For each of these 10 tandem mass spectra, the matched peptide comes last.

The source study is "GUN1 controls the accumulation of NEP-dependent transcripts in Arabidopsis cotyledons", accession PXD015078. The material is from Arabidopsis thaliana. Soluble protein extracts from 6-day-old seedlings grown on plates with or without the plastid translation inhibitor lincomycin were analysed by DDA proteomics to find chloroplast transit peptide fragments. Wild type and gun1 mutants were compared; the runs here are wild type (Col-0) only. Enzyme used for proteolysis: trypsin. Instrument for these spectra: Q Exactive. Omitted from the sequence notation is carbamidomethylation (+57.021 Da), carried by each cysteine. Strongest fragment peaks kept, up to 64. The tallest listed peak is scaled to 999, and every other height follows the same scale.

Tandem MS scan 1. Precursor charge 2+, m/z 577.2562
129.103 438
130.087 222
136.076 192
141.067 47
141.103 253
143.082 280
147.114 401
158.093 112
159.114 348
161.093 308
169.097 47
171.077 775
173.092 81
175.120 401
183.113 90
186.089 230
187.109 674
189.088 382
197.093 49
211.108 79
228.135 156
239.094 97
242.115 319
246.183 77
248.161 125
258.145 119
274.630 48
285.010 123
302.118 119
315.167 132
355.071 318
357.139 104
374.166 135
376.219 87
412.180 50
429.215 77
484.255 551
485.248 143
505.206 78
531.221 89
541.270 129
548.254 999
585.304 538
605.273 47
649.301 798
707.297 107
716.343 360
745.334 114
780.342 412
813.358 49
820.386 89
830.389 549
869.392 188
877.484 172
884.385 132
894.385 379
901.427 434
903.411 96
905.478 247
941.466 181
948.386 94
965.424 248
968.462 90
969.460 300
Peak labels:
175.120 → y(1)
548.254 → y(4)
649.301 → y(5)
780.342 → y(6)
894.385 → y(7)
965.424 → y(8)
189.088 → b(2)
374.166 → b(4)
505.206 → b(5)
158.093 → y(1)-NH3
484.255 → y(4)-CH4SO
531.221 → y(4)-NH3
585.304 → y(5)-CH4SO
716.343 → y(6)-CH4SO
830.389 → y(7)-CH4SO
901.427 → y(8)-CH4SO
171.077 → b(2)-H2O
242.115 → b(3)-H2O
357.139 → b(4)-NH3
161.093 → a(2)
Sequence: STANMTPM[Oxidation]ER
Certainty: 99%
Other contenders: nothing close
Mass error: +6.5 ppm
Order not fixed by the main ion series: S1-T2, P7-E9

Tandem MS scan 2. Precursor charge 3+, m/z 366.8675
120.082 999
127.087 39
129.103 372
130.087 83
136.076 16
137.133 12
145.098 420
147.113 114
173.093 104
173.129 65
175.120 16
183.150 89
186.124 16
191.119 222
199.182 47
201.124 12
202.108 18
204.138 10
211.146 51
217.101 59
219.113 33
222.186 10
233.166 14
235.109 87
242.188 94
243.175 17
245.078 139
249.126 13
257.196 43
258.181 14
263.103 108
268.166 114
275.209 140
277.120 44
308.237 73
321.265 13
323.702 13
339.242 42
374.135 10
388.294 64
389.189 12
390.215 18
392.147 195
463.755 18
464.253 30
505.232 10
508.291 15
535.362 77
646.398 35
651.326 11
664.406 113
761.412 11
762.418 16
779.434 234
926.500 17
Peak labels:
147.113 → y(1)
275.209 → y(2)
388.294 → y(3)
535.362 → y(4)
664.406 → y(5)
779.434 → y(6)
926.500 → y(7)
463.755 → y(7)++
173.093 → b(2)
129.103 → y(1)-H2O
130.087 → y(1)-NH3
257.196 → y(2)-H2O
258.181 → y(2)-NH3
646.398 → y(5)-H2O
323.702 → y(5)-H2O++
145.098 → a(2)
191.119 → AF-CO internal
219.113 → AF internal
235.109 → FD-CO internal
242.188 → LK internal
245.078 → DE internal
249.126 → EF-CO internal
263.103 → FD internal
277.120 → EF internal
374.135 → FDE-H2O internal
392.147 → FDE internal
505.232 → DEFL internal
120.082 → imm F
Sequence: TAFDEFLKK
Certainty: 99%
Other contenders: nothing close
Mass error: +4.5 ppm
Order not fixed by the main ion series: T1-A2

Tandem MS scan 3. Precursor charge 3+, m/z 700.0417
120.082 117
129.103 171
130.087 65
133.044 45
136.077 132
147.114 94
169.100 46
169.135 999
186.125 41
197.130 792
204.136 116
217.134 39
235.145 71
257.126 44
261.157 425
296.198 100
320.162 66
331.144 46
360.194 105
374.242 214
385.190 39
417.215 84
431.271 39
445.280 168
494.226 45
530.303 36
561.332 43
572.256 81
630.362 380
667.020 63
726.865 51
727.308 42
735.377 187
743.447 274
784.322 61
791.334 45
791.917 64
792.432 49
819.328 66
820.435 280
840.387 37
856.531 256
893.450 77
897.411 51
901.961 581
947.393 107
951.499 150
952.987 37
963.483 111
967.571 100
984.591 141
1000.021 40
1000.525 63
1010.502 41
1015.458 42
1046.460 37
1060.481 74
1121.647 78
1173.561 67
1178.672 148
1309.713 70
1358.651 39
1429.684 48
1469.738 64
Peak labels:
147.114 → y(1)
204.136 → y(2)
261.157 → y(3)
374.242 → y(4)
445.280 → y(5)
630.362 → y(7)
743.447 → y(8)
856.531 → y(9)
984.591 → y(10)
1121.647 → y(11)
561.332 → y(11)++
1178.672 → y(12)
1309.713 → y(13)
1469.738 → y(14)
735.377 → y(14)++
791.917 → y(15)++
820.435 → y(16)++
901.961 → y(17)++
951.499 → y(18)++
1000.021 → y(19)++
667.020 → y(19)+++
197.130 → b(2)
296.198 → b(3)
129.103 → y(1)-H2O
130.087 → y(1)-NH3
186.125 → y(2)-H2O
967.571 → y(10)-NH3
726.865 → y(14)-NH3++
893.450 → y(17)-NH3++
169.135 → a(2)
257.126 → GQA internal
320.162 → VYG internal
331.144 → GIC internal
360.194 → PVY internal
417.215 → PVYG internal
530.303 → PVYGI internal
133.044 → imm C(cam)
136.077 → imm Y
1000.525 → y(19)++ iso1
Sequence: VPVYGICMGHQLLGQALGGK
Certainty: 99%
Other contenders: nothing close
Mass error: +8.1 ppm
Order not fixed by the main ion series: G14-Q15

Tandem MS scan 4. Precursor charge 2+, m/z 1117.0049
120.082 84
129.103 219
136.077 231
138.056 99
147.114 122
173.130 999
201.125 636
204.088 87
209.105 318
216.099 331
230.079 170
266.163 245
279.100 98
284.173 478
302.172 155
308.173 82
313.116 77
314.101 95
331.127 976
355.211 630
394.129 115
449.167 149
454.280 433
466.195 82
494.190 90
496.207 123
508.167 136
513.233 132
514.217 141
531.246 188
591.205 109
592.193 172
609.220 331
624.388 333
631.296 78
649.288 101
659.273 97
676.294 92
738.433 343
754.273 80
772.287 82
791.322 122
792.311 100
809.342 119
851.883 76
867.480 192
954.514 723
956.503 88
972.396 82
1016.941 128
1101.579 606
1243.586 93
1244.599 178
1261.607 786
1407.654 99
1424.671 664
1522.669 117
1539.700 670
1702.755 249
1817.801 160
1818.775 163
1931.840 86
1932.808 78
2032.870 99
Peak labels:
147.114 → y(1)
284.173 → y(2)
355.211 → y(3)
454.280 → y(4)
624.388 → y(6)
738.433 → y(7)
867.480 → y(8)
954.514 → y(9)
1101.579 → y(10)
1261.607 → y(11)
631.296 → y(11)++
1424.671 → y(12)
1539.700 → y(13)
1702.755 → y(14)
851.883 → y(14)++
1817.801 → y(15)
1931.840 → y(16)
2032.870 → y(17)
1016.941 → y(17)++
201.125 → b(2)
302.172 → b(3)
531.246 → b(5)
809.342 → b(7)
972.396 → b(8)
129.103 → y(1)-H2O
266.163 → y(2)-H2O
1243.586 → y(11)-H2O
1244.599 → y(11)-NH3
1407.654 → y(12)-NH3
1522.669 → y(13)-NH3
513.233 → b(5)-H2O
514.217 → b(5)-NH3
676.294 → b(6)-H2O
791.322 → b(7)-H2O
792.311 → b(7)-NH3
1932.808 → b(17)-NH3
173.130 → a(2)
209.105 → AH internal
216.099 → TN internal
230.079 → ND internal
279.100 → DY internal
308.173 → VAH internal
313.116 → TND-H2O internal
331.127 → TND internal
394.129 → DYD internal
494.190 → TNDY internal
508.167 → NDYD internal
120.082 → imm F
136.077 → imm Y
Sequence: TVTNDYDYCFSENGLVAHK
Certainty: 99%
Other contenders: nothing close
Mass error: +7.1 ppm
Order not fixed by the main ion series: T1-V2, G14-L15

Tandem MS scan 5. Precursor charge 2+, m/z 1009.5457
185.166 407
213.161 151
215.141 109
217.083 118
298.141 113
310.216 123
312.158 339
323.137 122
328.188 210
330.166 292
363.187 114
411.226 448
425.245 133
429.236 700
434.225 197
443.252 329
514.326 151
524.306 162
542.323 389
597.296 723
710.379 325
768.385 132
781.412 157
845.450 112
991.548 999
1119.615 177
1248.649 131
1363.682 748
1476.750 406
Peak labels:
363.187 → y(3)
434.225 → y(4)
597.296 → y(5)
710.379 → y(6)
781.412 → y(7)
991.548 → y(9)
1119.615 → y(10)
1248.649 → y(11)
1363.682 → y(12)
1476.750 → y(13)
213.161 → b(2)
328.188 → b(3)
429.236 → b(4)
542.323 → b(5)
411.226 → b(4)-H2O
524.306 → b(5)-H2O
185.166 → a(2)
514.326 → a(5)
215.141 → TL internal
217.083 → DT internal
312.158 → DTL-H2O internal
330.166 → DTL internal
443.252 → DTLI internal
Sequence: IVDTLIDEQPLAIYATDK
Certainty: 99%
Other contenders: nothing close
Mass error: +7.4 ppm
Order not fixed by the main ion series: I1-V2, P10-L11, T16-K18

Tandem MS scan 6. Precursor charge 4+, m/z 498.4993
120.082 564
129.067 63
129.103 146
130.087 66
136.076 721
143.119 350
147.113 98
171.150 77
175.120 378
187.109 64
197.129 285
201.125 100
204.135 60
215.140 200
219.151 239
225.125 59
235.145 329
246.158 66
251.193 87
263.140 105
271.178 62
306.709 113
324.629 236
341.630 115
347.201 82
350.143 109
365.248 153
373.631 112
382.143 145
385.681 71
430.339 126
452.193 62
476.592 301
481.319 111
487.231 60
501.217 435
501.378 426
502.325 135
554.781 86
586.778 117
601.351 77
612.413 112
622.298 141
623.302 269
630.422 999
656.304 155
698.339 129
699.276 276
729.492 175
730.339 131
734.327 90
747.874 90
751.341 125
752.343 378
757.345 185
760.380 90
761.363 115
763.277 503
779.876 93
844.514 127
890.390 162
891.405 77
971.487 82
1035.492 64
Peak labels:
175.120 → y(1)
1035.492 → y(9)
586.778 → y(10)++
730.339 → y(13)++
487.231 → y(13)+++
779.876 → y(14)++
554.781 → y(10)-CH4SO++
698.339 → y(13)-CH4SO++
747.874 → y(14)-CH4SO++
143.119 → a(2)
136.076 → imm Y
Sequence: GIYVVTADHGNAEDM[Oxidation]VKR
Certainty: 90%
Other contenders: nothing close
Mass error: +5.2 ppm
Order not fixed by the main ion series: G1-V4, T6-D8, G10-K17

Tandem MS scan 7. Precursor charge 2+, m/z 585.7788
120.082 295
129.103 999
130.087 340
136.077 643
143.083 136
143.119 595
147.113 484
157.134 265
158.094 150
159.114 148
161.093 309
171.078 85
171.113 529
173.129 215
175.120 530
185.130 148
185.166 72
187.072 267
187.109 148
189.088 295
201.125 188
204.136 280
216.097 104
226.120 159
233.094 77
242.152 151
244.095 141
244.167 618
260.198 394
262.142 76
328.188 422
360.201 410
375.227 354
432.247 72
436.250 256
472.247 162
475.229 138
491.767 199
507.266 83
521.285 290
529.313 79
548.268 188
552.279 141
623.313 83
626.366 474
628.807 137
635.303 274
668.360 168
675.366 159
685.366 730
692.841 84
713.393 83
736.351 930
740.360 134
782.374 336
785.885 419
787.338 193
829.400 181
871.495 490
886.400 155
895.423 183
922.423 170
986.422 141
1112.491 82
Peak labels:
147.113 → y(1)
262.142 → y(2)
548.268 → y(5)
635.303 → y(6)
782.374 → y(7)
986.422 → y(9)
185.130 → b(2)
242.152 → b(3)
129.103 → y(1)-H2O
130.087 → y(1)-NH3
157.134 → a(2)
120.082 → imm F
Sequence: LAGM[Oxidation]FSGTQDK
Certainty: 99%
Other contenders: nothing close
Mass error: +3.7 ppm
Order not fixed by the main ion series: L1-A2, G7-Q9

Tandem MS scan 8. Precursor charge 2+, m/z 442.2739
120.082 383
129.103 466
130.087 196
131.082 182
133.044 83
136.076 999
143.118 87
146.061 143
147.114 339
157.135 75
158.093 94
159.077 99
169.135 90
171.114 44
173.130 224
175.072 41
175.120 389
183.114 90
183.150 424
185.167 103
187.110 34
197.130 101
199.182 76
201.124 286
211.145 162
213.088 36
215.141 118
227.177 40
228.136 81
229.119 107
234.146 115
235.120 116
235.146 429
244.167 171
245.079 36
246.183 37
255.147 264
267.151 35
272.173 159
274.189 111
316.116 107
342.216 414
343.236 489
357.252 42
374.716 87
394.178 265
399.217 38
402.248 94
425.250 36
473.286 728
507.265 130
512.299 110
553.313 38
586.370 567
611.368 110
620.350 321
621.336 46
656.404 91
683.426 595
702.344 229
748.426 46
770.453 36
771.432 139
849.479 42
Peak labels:
175.120 → y(1)
274.189 → y(2)
402.248 → y(3)
473.286 → y(4)
586.370 → y(5)
683.426 → y(6)
342.216 → y(6)++
770.453 → y(7)
201.124 → b(2)
158.093 → y(1)-NH3
183.114 → b(2)-H2O
173.130 → a(2)
Sequence: LSPLAQVR
Certainty: 99%
Other contenders: nothing close
Mass error: +5.1 ppm
Order not fixed by the main ion series: none

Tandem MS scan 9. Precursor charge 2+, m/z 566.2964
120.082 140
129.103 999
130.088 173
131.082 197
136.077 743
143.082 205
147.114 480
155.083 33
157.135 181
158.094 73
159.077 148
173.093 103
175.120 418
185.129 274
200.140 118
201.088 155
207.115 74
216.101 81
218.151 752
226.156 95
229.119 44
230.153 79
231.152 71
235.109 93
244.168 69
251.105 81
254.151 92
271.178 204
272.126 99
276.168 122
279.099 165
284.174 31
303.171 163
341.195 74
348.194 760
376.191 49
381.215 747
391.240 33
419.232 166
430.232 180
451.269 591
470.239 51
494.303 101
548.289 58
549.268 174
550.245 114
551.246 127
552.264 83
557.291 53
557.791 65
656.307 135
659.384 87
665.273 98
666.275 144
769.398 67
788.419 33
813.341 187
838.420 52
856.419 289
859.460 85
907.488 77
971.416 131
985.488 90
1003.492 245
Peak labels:
147.114 → y(1)
284.174 → y(2)
341.195 → y(3)
470.239 → y(4)
656.307 → y(6)
769.398 → y(7)
856.419 → y(8)
1003.492 → y(9)
276.168 → b(2)
985.488 → b(9)
129.103 → y(1)-H2O
130.088 → y(1)-NH3
376.191 → y(7)-H2O++
838.420 → y(8)-H2O
557.291 → precursor-H2O++
557.791 → precursor-NH3++
120.082 → imm F
Sequence: KFSLGEEGHK
Certainty: 99%
Other contenders: nothing close
Mass error: +5.5 ppm
Order not fixed by the main ion series: G5-E6

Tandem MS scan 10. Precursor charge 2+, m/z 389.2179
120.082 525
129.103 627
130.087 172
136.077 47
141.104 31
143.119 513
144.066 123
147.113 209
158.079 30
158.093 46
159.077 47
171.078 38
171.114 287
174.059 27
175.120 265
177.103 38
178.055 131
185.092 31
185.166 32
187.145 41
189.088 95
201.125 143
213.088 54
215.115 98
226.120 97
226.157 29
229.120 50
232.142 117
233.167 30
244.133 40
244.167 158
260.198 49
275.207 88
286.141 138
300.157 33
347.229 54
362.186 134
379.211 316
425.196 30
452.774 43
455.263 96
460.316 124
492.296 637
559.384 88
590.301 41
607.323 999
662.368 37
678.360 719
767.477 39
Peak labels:
175.120 → y(1)
232.142 → y(2)
379.211 → y(3)
492.296 → y(4)
607.323 → y(5)
678.360 → y(6)
171.114 → b(2)
286.141 → b(3)
158.093 → y(1)-NH3
215.115 → y(2)-NH3
362.186 → y(3)-NH3
590.301 → y(5)-NH3
143.119 → a(2)
201.125 → DL-CO internal
229.120 → DL internal
300.157 → ADL internal
120.082 → imm F
Sequence: VADLFGR
Certainty: 99%
Other contenders: nothing close
Mass error: +4.1 ppm
Order not fixed by the main ion series: none